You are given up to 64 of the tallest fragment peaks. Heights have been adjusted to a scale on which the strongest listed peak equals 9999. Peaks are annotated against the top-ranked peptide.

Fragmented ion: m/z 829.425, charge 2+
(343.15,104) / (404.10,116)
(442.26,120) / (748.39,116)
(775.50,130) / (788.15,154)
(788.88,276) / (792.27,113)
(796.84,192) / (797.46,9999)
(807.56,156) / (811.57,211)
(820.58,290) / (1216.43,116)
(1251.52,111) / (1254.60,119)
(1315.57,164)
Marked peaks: no assignments
Putative IDs: no peptide assigned
Observed mass: 1656.835 Da

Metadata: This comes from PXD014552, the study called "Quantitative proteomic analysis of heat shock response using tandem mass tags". Sample from Saccharomyces cerevisiae. Conditions of this sample: run type: fraction series; method: TMT 2-plex, multinotch SPS-MS3, Orbitrap Fusion; fraction: fraction 19. Fragment tolerance: 0.5 m/z.